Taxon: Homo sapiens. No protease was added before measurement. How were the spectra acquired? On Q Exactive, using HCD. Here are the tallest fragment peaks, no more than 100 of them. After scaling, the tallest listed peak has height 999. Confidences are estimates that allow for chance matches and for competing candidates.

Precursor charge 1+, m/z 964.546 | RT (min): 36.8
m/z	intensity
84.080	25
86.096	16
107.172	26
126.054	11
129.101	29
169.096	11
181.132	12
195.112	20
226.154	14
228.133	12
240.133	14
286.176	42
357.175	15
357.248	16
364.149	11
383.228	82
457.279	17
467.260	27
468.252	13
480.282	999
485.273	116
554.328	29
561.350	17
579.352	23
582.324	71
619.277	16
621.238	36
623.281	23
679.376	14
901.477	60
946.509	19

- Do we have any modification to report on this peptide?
  No reportable modification.

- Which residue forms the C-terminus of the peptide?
  Valine (V).

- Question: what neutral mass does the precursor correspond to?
  First m/z − 1.00728, then × 1: 963.539 Da.

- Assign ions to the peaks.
  - immonium K-NH3, 84.080
- PA internal, 169.096
- PP internal, 195.112
- QV internal, 228.133
- y3, 286.176
- EQV internal, 357.175
- y4, 383.228
- a4, 457.279
- b4-H2O, 467.260
- y5, 480.282
- b4, 485.273
- a5, 554.328
- y6, 579.352
- b5, 582.324
- b6, 679.376

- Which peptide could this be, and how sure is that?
  KEQVPPPAV, 0.99

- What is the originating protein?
  Transmembrane protein 214 (TMEM214, Q6NUQ4), residues 73 to 81.

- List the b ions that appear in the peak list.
  b4, b5 and b6.

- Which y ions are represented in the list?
  y3, y4, y5 and y6.

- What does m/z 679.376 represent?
  The signal at m/z 679.376 corresponds to b6, namely the first 6 residues (KEQVPP), charge 1+.